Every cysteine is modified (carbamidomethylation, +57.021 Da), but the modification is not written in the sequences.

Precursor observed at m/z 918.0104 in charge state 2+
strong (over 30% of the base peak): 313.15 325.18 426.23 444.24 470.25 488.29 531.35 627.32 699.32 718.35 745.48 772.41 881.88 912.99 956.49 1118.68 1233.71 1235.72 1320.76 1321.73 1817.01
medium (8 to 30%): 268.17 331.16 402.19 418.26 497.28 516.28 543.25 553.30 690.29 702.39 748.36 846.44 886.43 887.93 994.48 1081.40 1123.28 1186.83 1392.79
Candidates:
1) ASATLASDPLYLTLASLK, probability 0.90
PTMs: none
Calculated mass: 1834.0088 Da
Explained intensity: 42%
Cleavages seen: 8 of 17
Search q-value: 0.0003
From protein: Enolase 4 (Eno4, Q8C042)
Protein positions: 251-268
Protein's organism: Mus musculus
Measured neutral mass: 1834.006 Da
Ions assigned: y(4) (418.26), y(5) +L (531.35), y(7) +LT (745.48), y(10) +PLY (1118.68), y(11) +D (1233.71), y(12) +S (1320.76), b(4) (331.16), b(5) +L (444.24), b(4)-H2O (313.15), b(5)-H2O (426.23), b(6)-H2O (497.28), b(8)-H2O (699.32)

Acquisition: The sample material stems from Mus musculus. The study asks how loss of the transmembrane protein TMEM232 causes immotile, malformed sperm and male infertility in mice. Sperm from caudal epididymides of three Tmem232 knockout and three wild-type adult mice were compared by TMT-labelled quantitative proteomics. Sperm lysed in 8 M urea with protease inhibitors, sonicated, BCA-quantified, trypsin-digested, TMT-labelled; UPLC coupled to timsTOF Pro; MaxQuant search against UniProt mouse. Recorded for this sample: material: sperm from caudal epididymis; time: 8 weeks old; multiplexed genotypes: Tmem232 knockout and wild type. The peptides result from digestion with trypsin. These spectra were measured on timsTOF Pro. Processing: isotope clusters collapsed and converted to charge 1; other peaks left as measured.